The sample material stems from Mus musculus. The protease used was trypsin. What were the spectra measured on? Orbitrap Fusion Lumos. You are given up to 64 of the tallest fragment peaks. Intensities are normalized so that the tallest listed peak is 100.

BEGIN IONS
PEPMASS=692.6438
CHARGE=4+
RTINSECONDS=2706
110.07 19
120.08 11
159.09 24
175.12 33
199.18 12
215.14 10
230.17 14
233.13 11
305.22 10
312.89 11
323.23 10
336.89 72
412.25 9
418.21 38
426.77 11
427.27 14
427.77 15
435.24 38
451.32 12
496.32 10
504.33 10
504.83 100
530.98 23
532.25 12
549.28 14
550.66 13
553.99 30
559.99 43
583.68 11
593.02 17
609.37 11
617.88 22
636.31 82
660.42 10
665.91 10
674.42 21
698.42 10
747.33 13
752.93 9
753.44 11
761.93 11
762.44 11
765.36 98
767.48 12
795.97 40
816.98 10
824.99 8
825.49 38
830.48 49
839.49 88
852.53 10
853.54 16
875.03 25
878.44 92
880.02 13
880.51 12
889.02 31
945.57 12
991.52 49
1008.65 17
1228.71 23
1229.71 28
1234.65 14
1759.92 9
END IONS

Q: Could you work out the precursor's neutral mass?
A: (m/z − 1.00728) × 4 = 2766.546 Da.

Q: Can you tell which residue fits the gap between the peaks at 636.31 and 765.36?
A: The peaks are 129.05 apart, matching glutamate (E) with residue mass 129.04.

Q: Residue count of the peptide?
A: Peptide length = 18 residues.

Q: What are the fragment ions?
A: y1 +R at 175.12 | y3 +PY at 435.24 | y4 +N at 549.28 | y5 +S at 636.31 | y6 +E at 765.36 | y7 +L at 878.44 | y8 +L at 991.52 | y11 +GSV at 1234.65 | y15 at 1759.92 | b3 +[+304.2071]-RK[+304.2071]D at 1008.65 | b3(2+) at 504.83 | b3(3+) at 336.89 | b5(2+) +PE at 617.88 | b5(3+) at 412.25 | b6(2+) +L at 674.42 | b8(2+) +WG at 795.97 | b8(3+) at 530.98 | b9(2+) +S at 839.49 | b9(3+) at 559.99 | b10(2+) +V at 889.02 | b10(3+) at 593.02 | b11(2+) +L at 945.57 | y3-NH3 at 418.21 | y4-NH3 at 532.25 | b3-NH3(2+) at 496.32 | b5-NH3(2+) at 609.37 | b6-NH3(2+) at 665.91 | b9-H2O(2+) at 830.48 | b10-H2O(2+) at 880.02 | b10-NH3(2+) at 880.51 | immonium W at 159.09 | cleaved tag at 305.22

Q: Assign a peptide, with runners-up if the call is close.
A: [+304.2071]-RK[+304.2071]DPELWGSVLLESNPYR
Estimated probability: 99%
Other candidates: n/a

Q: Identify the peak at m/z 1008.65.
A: m/z 1008.65, ion b3, the first 3 residues (RKD), charge 1+.

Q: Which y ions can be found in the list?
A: y1, y3, y4, y5, y6, y7, y8, y11 and y15.